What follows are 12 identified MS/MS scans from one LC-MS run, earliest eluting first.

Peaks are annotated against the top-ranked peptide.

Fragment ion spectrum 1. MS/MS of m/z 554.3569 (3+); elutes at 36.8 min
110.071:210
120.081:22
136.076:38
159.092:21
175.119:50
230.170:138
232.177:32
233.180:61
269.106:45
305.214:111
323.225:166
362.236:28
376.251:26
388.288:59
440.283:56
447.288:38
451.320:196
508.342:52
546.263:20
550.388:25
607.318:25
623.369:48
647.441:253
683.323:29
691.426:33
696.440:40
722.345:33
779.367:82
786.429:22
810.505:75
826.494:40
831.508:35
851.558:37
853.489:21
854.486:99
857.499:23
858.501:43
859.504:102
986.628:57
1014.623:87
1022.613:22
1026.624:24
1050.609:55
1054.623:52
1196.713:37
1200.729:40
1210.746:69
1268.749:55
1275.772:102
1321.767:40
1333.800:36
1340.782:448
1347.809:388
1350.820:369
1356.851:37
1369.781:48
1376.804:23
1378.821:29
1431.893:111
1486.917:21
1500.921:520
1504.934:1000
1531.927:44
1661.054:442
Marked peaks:
451.32  y1
550.39  y2
647.44  y3
810.51  y4
362.24  b1
851.56  b3
1014.62  b4
1210.75  b6
986.63  a4
1661.05  precursor
136.08  immonium Y
305.21  intact tag
Hits: {"[TMTpro]-GGK[TMTpro]YPVK[TMTpro]": 0.90}
Modified residues: a TMTpro tag on the N-terminus, a TMTpro tag on K3 and a TMTpro tag on K7
Monoisotopic mass: 1660.0494 Da
Order not fixed by the main ion series: G2-K3

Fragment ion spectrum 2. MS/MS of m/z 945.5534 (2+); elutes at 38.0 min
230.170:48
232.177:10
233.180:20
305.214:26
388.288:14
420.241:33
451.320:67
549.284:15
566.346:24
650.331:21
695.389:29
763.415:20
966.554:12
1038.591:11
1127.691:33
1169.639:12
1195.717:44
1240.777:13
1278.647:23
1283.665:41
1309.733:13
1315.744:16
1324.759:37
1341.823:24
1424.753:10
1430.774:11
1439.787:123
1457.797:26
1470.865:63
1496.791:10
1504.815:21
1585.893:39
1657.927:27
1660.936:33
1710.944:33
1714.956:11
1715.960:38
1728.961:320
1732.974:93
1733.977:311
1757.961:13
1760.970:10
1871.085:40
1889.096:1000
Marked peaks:
451.32  y1
566.35  y2
695.39  y3
1127.69  y4
1240.78  y5
1341.82  y6
1470.87  y7
420.24  b1
549.28  b2
650.33  b3
763.42  b4
1195.72  b5
1324.76  b6
1439.79  b7
305.21  intact tag
Hits: {"[TMTpro]-DETLK[TMTpro]EDK[TMTpro]": 0.99}
Modified residues: a TMTpro tag on the N-terminus, a TMTpro tag on K5 and a TMTpro tag on K8
Monoisotopic mass: 1889.0927 Da
Order not fixed by the main ion series: none

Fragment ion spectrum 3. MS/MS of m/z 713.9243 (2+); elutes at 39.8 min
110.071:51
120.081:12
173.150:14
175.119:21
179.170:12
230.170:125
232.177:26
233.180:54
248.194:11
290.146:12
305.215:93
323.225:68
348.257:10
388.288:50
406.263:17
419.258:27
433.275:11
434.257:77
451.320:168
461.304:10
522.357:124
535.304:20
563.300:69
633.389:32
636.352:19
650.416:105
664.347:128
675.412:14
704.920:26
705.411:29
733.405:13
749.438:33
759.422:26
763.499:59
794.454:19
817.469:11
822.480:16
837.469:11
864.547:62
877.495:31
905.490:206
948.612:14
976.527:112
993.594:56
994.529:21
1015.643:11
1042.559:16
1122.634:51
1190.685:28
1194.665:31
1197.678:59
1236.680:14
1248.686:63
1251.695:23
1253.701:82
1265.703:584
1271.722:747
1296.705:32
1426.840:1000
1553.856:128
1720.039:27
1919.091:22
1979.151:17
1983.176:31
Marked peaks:
451.32  y1
522.36  y2
650.42  y3
763.50  y4
864.55  y5
993.59  y6
434.26  b1
563.30  b2
664.35  b3
905.49  b5
976.53  b6
633.39  y3-NH3
759.42  b4-H2O
406.26  a1
535.30  a2
636.35  a3
877.50  a5
704.92  precursor-H2O++
705.41  precursor-NH3++
1426.84  precursor
305.22  intact tag
Hits: {"[TMTpro]-EETLQAK[TMTpro]": 0.99}
Modified residues: a TMTpro tag on the N-terminus and a TMTpro tag on K7
Monoisotopic mass: 1425.8324 Da
Order not fixed by the main ion series: none

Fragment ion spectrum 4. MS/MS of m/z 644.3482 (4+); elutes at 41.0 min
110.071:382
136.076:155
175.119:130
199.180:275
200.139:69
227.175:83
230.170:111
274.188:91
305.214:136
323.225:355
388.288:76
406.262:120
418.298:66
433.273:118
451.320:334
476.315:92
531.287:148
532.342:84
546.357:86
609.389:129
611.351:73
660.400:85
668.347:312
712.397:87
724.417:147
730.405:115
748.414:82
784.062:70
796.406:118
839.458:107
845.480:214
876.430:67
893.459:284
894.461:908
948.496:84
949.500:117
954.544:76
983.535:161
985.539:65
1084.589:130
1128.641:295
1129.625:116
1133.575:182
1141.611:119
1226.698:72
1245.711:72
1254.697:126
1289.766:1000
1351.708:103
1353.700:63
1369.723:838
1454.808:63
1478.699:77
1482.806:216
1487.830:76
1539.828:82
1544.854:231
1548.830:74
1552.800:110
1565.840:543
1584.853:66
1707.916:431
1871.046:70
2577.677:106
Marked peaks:
175.12  y1
274.19  y2
531.29  y4
668.35  y5
796.41  y6
893.46  y7
433.27  b1
532.34  b2
660.40  b3
845.48  b5
876.43  y7-NH3
110.07  immonium H
305.21  intact tag
Hits: {"[TMTpro]-QVQNAHTGLDLTVPQHQEVR": 0.99}
Modified residues: a TMTpro tag on the N-terminus
Monoisotopic mass: 2573.3635 Da
Order not fixed by the main ion series: N4-A5, H6-V13, Q17-E18

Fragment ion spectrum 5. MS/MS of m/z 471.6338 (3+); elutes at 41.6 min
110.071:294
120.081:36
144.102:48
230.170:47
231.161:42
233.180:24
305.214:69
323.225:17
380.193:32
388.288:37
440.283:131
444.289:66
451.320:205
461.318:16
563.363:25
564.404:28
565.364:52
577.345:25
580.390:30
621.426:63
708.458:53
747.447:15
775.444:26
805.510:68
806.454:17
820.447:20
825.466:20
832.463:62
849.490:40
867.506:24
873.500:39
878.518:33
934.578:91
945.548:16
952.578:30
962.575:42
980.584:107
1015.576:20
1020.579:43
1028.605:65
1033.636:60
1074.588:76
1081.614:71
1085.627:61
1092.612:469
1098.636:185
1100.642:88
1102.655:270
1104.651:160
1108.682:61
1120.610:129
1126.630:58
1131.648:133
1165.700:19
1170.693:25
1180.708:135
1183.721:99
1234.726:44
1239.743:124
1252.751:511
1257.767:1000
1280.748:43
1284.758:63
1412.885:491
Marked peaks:
451.32  y1
564.40  y2
621.43  y3
708.46  y4
805.51  y5
952.58  y6
461.32  b1
231.16  b1++
849.49  b5
962.58  b6
775.44  b4-NH3
832.46  b5-NH3
945.55  b6-NH3
580.39  a2
934.58  a6
1412.89  precursor
120.08  immonium F
305.21  intact tag
Hits: {"[TMTpro]-RFPSGIK[TMTpro]": 0.90}
Modified residues: a TMTpro tag on the N-terminus and a TMTpro tag on K7
Monoisotopic mass: 1411.8797 Da
Source protein: Alpha-galactosidase (Gla, A0ABK0LNX9)
Order not fixed by the main ion series: none

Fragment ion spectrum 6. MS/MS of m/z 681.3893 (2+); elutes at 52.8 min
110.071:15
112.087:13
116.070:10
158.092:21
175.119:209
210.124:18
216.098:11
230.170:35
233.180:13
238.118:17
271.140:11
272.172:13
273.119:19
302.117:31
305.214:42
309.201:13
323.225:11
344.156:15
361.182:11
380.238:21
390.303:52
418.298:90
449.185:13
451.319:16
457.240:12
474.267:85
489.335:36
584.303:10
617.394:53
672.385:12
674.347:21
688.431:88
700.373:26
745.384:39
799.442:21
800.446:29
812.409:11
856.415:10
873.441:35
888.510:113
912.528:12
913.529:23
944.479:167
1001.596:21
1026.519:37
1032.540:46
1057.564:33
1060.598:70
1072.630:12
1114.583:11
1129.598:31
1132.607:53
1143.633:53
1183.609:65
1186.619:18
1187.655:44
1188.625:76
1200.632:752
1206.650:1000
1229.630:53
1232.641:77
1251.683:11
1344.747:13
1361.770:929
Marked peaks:
175.12  y1
361.18  y3
474.27  y4
674.35  y6
745.38  y7
873.44  y8
944.48  y9
418.30  b1
489.34  b2
617.39  b3
688.43  b4
888.51  b6
1001.60  b7
1072.63  b8
1187.66  b9
158.09  y1-NH3
273.12  y2-NH3
344.16  y3-NH3
457.24  y4-NH3
856.42  y8-NH3
390.30  a1
672.39  precursor-H2O++
1361.77  precursor
271.14  int(AQA)
112.09  immonium R-NH3
305.21  intact tag
Hits: {"[TMTpro]-IAQAAELADR": 0.99}
Modified residues: a TMTpro tag on the N-terminus
Monoisotopic mass: 1360.7635 Da
Source protein: Microtubule-actin cross-linking factor 1 (Macf1, D3ZHV2)
Order not fixed by the main ion series: A5-E6

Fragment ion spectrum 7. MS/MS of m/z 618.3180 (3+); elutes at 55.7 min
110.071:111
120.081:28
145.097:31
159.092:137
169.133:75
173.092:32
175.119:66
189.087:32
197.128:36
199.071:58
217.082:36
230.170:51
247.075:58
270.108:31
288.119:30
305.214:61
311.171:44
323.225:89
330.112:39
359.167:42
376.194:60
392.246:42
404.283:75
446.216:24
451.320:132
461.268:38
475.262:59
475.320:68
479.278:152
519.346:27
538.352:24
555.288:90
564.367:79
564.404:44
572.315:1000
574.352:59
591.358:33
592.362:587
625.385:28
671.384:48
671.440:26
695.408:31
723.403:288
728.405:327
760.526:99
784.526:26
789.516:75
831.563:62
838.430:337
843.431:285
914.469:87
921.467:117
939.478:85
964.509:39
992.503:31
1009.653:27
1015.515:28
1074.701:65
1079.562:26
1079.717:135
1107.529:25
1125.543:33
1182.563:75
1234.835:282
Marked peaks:
175.12  y1
376.19  y3
475.26  y4
572.32  y5
671.38  y6
728.41  y7
843.43  y8
914.47  y9
1015.52  y10
392.25  b1
479.28  b2
592.36  b3
723.40  b4
838.43  b5
939.48  b6
1125.54  b8
1182.56  b9
359.17  y3-NH3
555.29  y5-NH3
461.27  b2-H2O
574.35  b3-H2O
921.47  b6-H2O
992.50  b7-H2O
1107.53  b8-H2O
564.37  a3
695.41  a4
145.10  int(TA-CO)
169.13  int(VP-CO)
173.09  int(TA)
189.09  int(DT-CO)
197.13  int(VP)
199.07  int(DT-H2O)
217.08  int(DT)
247.08  int(MD)
270.11  int(DTA-H2O)
288.12  int(DTA)
311.17  int(PVN)
305.21  intact tag
Hits: {"[TMTpro]-SSLMDTADGVPVNSR": 0.99}
Modified residues: a TMTpro tag on the N-terminus
Monoisotopic mass: 1851.9321 Da
Source protein: Disco-interacting protein 2 homolog B (Dip2b, A0ABK0M0J6)
Order not fixed by the main ion series: N13-S14

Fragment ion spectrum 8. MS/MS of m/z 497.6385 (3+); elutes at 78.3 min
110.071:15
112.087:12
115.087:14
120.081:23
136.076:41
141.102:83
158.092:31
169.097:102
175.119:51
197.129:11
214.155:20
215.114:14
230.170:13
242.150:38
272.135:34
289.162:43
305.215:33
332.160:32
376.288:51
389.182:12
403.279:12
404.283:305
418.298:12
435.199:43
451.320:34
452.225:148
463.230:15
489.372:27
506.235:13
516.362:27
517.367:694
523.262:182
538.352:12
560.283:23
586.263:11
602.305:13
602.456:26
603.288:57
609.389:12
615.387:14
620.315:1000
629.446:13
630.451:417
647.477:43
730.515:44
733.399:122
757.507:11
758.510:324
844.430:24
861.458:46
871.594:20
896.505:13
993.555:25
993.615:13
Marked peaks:
175.12  y1
289.16  y3
452.23  y4
523.26  y5
620.32  y6
733.40  y7
861.46  y8
404.28  b1
517.37  b2
630.45  b3
758.51  b4
871.59  b5
158.09  y1-NH3
215.11  y2-NH3
272.14  y3-NH3
435.20  y4-NH3
506.24  y5-NH3
603.29  y6-NH3
844.43  y8-NH3
376.29  a1
489.37  a2
602.46  a3
730.52  a4
141.10  int(PA-CO)
169.10  int(PA)
214.16  int(IQ-CO)
242.15  int(IQ)
332.16  int(PAY)
389.18  int(PAYG)
112.09  immonium R-NH3
136.08  immonium Y
305.22  intact tag
Hits: {"[TMTpro]-VIIQLPAYGGR": 0.99}
Modified residues: a TMTpro tag on the N-terminus
Monoisotopic mass: 1489.8941 Da
Source protein: Thrombospondin type-1 domain-containing protein 7A (Thsd7a, F1MA97)
Order not fixed by the main ion series: none

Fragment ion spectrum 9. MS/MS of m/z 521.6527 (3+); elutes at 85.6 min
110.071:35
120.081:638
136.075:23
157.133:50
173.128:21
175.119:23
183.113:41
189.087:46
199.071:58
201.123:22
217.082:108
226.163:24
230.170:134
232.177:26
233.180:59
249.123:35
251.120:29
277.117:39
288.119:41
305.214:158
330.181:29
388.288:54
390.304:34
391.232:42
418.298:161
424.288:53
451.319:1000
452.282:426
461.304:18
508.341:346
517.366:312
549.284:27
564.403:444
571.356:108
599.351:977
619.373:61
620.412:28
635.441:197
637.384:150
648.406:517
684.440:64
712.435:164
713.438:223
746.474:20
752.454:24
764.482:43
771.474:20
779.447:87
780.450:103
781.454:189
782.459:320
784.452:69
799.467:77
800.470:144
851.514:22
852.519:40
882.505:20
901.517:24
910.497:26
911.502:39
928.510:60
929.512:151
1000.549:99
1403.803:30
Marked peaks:
451.32  y1
226.16  y1++
564.40  y2
635.44  y3
764.48  y4
851.51  y5
452.28  b1
599.35  b2
712.44  b3
799.47  b4
928.51  b5
746.47  y4-H2O
781.45  b4-H2O
910.50  b5-H2O
424.29  a1
571.36  a2
684.44  a3
771.47  a4
173.13  int(IS-CO)
183.11  int(IS-H2O)
189.09  int(SE-CO)
199.07  int(SE-H2O)
201.12  int(IS)
217.08  int(SE)
288.12  int(SEA)
120.08  immonium F
305.21  intact tag
Hits: {"[TMTpro]-FFISEALK[TMTpro]": 0.99}
Modified residues: a TMTpro tag on the N-terminus and a TMTpro tag on K8
Monoisotopic mass: 1561.9365 Da
Source protein: Gamma-glutamyl hydrolase (Ggh, Q62867)
Order not fixed by the main ion series: none
Probable second peptide in the scan: [TMTpro]-LVMMFEGK[TMTpro] (3+, m/z 521.64): y2 508.34, b2 517.37, y3 637.38, b3 648.41, b4 779.45, y4 784.45

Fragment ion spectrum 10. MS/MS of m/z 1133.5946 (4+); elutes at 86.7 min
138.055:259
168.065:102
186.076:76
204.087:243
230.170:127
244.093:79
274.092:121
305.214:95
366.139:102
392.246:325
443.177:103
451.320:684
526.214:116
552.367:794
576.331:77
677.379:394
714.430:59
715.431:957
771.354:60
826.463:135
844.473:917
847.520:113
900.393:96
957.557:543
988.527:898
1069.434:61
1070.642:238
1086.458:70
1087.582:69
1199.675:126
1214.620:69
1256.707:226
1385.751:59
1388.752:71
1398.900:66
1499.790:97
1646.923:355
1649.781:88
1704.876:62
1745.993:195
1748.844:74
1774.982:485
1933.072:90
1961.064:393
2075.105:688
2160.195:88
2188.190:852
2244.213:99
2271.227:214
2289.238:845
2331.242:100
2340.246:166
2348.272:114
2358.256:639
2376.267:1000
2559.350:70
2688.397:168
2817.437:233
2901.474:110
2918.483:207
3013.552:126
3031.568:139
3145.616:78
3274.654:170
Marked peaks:
451.32  y1
552.37  y2
715.43  y3
844.47  y4
957.56  y5
1070.64  y6
1199.68  y7
1256.71  y8
1385.75  y9
1499.79  y10
392.25  b1
576.33  b3
677.38  b4
988.53  b7
1214.62  b9
1646.92  b10
1774.98  b11
1961.06  b12
2075.11  b13
2188.19  b14
2289.24  b15
2376.27  b16
826.46  y4-H2O
2271.23  b15-H2O
2358.26  b16-H2O
2901.47  b21-H2O
1933.07  a12
2160.20  a14
2348.27  a16
244.09  int(NE)
443.18  int(PSEE)
1087.58  int(PEK[TMTpro]QWN)
305.21  intact tag
Hits: {"[TMTpro]-SPSTPVDPEK[TMTpro]QWNLTSPSEETLNEGELLEYTK[TMTpro]": 0.99}
Modified residues: a TMTpro tag on the N-terminus, a TMTpro tag on K10 and a TMTpro tag on K32
Monoisotopic mass: 4530.3475 Da
Source protein: Calmodulin-regulated spectrin-associated protein 2 (Camsap2, D4AEC2)
Order not fixed by the main ion series: P2-S3, P5-D7, P8-E9, P17-L22

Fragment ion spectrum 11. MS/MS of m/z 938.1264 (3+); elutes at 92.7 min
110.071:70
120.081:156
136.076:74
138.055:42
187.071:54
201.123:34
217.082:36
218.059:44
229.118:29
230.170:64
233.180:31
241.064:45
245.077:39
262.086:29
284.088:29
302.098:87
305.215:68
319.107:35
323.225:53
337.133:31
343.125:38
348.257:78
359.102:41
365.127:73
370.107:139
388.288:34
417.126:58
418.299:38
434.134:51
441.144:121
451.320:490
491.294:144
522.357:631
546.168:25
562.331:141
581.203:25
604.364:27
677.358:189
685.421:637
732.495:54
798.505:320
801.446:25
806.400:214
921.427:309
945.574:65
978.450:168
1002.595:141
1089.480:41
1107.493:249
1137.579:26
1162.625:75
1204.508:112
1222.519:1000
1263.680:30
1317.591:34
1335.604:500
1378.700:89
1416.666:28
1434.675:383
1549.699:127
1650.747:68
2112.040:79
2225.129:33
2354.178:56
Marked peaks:
451.32  y1
522.36  y2
685.42  y3
798.51  y4
945.57  y5
1002.60  y6
1162.63  y7
1263.68  y8
1378.70  y9
491.29  b1
562.33  b2
677.36  b3
806.40  b4
921.43  b5
978.45  b6
1107.49  b7
1222.52  b8
1335.60  b9
1434.68  b10
1549.70  b11
1650.75  b12
1089.48  b7-H2O
1204.51  b8-H2O
1317.59  b9-H2O
1416.67  b10-H2O
187.07  int(AD)
201.12  int(DL-CO)
217.08  int(DT)
218.06  int(C[Carbamidomethyl]G)
229.12  int(DL)
245.08  int(DE)
262.09  int(TC[Carbamidomethyl])
284.09  int(EDG-H2O)
302.10  int(EDG)
319.11  int(TC[Carbamidomethyl]G)
365.13  int(C[Carbamidomethyl]GF)
417.13  int(DEDG)
434.13  int(DTC[Carbamidomethyl]G)
120.08  immonium F
136.08  immonium Y
305.22  intact tag
Hits: {"[TMTpro]-WADEDGEDLVDTC[Carbamidomethyl]GFLYAK[TMTpro]": 0.99}
Modified residues: a TMTpro tag on the N-terminus, carbamidomethylation on C13 and a TMTpro tag on K19
Monoisotopic mass: 2811.3559 Da
Source protein: CD302 antigen (Cd302, Q5FVR3)
Order not fixed by the main ion series: none

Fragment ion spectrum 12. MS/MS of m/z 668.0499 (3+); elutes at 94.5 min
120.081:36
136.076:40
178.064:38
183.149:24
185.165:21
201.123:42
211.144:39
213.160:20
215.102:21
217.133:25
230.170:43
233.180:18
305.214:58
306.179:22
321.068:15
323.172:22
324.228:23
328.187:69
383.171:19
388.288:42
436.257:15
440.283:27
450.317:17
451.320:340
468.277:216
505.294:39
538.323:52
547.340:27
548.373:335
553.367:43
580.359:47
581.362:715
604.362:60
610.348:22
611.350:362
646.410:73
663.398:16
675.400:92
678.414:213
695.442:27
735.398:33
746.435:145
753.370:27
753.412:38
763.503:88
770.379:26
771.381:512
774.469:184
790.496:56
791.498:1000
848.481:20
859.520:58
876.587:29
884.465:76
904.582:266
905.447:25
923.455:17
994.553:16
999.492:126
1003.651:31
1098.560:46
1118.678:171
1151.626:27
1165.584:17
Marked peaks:
451.32  y1
611.35  y2
306.18  y2++
771.38  y3
884.47  y4
999.49  y5
1098.56  y6
468.28  b1
581.36  b2
678.41  b3
791.50  b4
904.58  b5
1003.65  b6
1118.68  b7
753.37  y3-H2O
440.28  a1
553.37  a2
763.50  a4
876.59  a5
183.15  int(IP-CO)
185.17  int(IV-CO)
211.14  int(IP)
213.16  int(IV)
215.10  int(VD)
321.07  int(C[Carbamidomethyl]C[Carbamidomethyl])
324.23  int(IPL)
328.19  int(IVD)
538.32  int(PLIVD)
136.08  immonium Y
305.21  intact tag
Hits: {"[TMTpro]-YIPLIVDIC[Carbamidomethyl]C[Carbamidomethyl]K[TMTpro]": 0.99}
Modified residues: a TMTpro tag on the N-terminus, carbamidomethylation on C9, carbamidomethylation on C10 and a TMTpro tag on K11
Monoisotopic mass: 2001.1288 Da
Order not fixed by the main ion series: none

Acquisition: Sample source (organism): Rattus norvegicus. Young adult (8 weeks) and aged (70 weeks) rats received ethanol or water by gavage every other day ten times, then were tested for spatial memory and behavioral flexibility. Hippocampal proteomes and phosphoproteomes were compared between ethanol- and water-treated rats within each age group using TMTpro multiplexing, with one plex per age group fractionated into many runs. Sample details: material: hippocampus; time: young adult (8 weeks old at start); tmt mix: ethanol gavage and water gavage rats; fraction: 19. Cleavage enzyme: trypsin. Tandem mass spectra were obtained on Q Exactive HF.